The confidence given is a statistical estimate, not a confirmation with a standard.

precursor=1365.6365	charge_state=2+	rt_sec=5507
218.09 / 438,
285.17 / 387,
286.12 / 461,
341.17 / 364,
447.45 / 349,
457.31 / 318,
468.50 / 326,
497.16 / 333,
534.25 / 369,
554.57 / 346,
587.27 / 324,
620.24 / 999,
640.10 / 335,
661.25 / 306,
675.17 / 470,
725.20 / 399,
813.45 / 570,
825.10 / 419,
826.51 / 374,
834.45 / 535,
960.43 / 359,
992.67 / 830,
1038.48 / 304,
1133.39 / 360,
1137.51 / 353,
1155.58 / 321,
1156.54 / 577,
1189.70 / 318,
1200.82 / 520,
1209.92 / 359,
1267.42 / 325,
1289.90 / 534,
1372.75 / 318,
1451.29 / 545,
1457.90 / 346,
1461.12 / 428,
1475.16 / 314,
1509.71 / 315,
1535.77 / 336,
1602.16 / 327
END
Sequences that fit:
1) IGDTCNAVWSEDGNIYSATISSIDAK | 90%
Mods: none
Molecular formula: C116H180N30O44S
Theoretical neutral mass: 2729.2490 Da
Precursor error: +3.4 ppm
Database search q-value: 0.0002
Neutral mass: 2729.258 Da
Order not shown by the fragments: I1-D3, T4-A7, V8-W9, S10-I15, S17-A18, T19-I20, S21-D24, A25-K26
Marked peaks: 218.09 is y2, 286.12 is b3, 620.24 is y6, 675.17 is b7, 834.45 is y8, 960.43 is b9, 992.67 is y10, 1155.58 is y11

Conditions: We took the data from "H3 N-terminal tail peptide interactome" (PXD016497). Biological source: Xenopus laevis. Sample conditions: material: egg extract; extract: biotinylated H3.3 N-terminal tail peptide pull-down, streptavidin beads. Protein digestion was performed with trypsin. Instrument: Orbitrap Fusion (fragmentation by HCD). Fragment m/z values are accurate only to about 0.5.